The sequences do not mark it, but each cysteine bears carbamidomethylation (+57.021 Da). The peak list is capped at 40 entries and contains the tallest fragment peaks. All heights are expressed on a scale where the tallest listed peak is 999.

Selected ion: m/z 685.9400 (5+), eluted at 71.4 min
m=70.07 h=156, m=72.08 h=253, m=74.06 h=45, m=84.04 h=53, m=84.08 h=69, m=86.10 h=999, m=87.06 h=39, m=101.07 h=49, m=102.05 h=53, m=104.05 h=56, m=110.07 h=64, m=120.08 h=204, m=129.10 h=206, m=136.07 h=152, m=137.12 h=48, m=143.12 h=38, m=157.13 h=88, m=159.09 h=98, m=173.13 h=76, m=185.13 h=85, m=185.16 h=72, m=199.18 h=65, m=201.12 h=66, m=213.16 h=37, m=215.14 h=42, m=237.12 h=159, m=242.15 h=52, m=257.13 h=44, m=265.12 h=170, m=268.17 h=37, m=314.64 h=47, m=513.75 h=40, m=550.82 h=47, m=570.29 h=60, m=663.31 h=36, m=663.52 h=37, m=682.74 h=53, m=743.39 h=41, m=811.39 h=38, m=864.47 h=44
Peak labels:
immonium V: 72.08
immonium T: 74.06
immonium E-H2O: 84.04
immonium K-NH3: 84.08
immonium L/I: 86.10
immonium N: 87.06
immonium E: 102.05
immonium H: 110.07
immonium F: 120.08
immonium Y: 136.07
a2: 157.13
immonium W: 159.09
b2: 185.13
int VI-CO: 185.16
int VI: 213.16
y4++: 257.13
y5++: 314.64
y9++: 513.75
y10++: 570.29
y28^5: 663.31
y28^5 isotope: 663.52
Proposed peptide: IADDKYNDTFWKEFGTNIKLGVIEDHSNR
Confidence: 60%
Close rivals: anything else [40%]
Measured neutral mass: 3424.664 Da

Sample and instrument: Biological source: Homo sapiens. Conditions of this sample: strain: U2OS; material: cells; method: SILAC labelling, Q Exactive. Protein cleavage by trypsin. Precursors were fragmented using HCD.